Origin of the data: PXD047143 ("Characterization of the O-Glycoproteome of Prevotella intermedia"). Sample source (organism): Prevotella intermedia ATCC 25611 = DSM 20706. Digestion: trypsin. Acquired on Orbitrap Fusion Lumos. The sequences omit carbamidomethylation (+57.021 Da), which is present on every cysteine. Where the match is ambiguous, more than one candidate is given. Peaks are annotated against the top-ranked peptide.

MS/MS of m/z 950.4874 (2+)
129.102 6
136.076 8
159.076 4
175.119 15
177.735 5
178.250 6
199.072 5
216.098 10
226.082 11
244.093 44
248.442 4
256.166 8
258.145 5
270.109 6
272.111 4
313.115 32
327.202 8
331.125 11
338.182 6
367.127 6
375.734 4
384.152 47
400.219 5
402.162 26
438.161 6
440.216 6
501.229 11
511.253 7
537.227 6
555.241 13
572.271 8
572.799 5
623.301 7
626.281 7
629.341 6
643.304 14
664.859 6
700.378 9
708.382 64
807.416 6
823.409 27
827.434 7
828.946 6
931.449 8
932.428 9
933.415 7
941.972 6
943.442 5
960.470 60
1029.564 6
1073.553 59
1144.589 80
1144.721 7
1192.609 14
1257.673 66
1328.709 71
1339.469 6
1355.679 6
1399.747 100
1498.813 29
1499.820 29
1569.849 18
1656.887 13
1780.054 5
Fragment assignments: 175.119 [y1], 338.182 [y2], 708.382 [y5], 823.409 [y6], 960.470 [y7], 1073.553 [y8], 1144.589 [y9], 572.799 [y9++], 1257.673 [y10], 629.341 [y10++], 1328.709 [y11], 664.859 [y11++], 1399.747 [y12], 700.378 [y12++], 1498.813 [y13], 1569.849 [y14], 1656.887 [y15], 828.946 [y15++], 244.093 [b2], 331.125 [b3], 402.162 [b4], 501.229 [b5], 572.271 [b6], 643.304 [b7], 827.434 [b9], 943.442 [y7-NH3], 226.082 [b2-H2O], 313.115 [b3-H2O], 384.152 [b4-H2O], 555.241 [b6-NH3], 626.281 [b7-NH3], 216.098 [a2], 941.972 [p-NH3++], 159.076 [internal-SA], 256.166 [internal-AAL], 258.145 [internal-SAV], 327.202 [internal-AALA], 136.076 [imm Y], 1499.820 [y13 M+1]
Ranked matches:
  NESAVAALALHDWALYR (very high, 99%)
Mods: none; Error: -1.9 ppm; Backbone bonds with an ion: 13 of 16